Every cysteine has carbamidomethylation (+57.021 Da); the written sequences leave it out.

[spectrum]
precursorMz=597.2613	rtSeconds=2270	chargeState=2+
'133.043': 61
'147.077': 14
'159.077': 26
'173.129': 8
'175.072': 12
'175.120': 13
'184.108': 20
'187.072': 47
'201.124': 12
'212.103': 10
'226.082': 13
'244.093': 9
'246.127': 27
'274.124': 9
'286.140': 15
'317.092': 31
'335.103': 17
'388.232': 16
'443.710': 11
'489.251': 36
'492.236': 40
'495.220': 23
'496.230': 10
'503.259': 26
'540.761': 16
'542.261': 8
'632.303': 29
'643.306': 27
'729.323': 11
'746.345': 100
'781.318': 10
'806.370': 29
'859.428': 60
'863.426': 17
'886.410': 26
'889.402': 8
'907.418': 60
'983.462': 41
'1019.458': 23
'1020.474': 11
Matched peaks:
133.043,C(cam) immonium
147.077,a2
175.072,b2
175.120,y1
317.092,b3-H2O
335.103,b3
388.232,y3
503.259,y4
632.303,y5
729.323,y6-NH3
746.345,y6
859.428,y7
1019.458,y8
Possible identities:
* SSCLNEDNVR (90%)
Theoretical neutral mass: 1192.5143 Da
Matched intensity: 42%
Bond coverage: 7 of 9
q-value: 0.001
Protein match: Chromosome 5 open reading frame 24 (C5orf24, A0A8V0YCG8)
Location: 18-27
Measured neutral mass: 1192.508 Da
Residues whose order the peaks leave open: N8-V9

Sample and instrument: Sample details: organism: Gallus gallus; fraction: high-pH fraction 7. The digesting enzyme was trypsin. Precursors were fragmented using HCD; instrument: Q Exactive.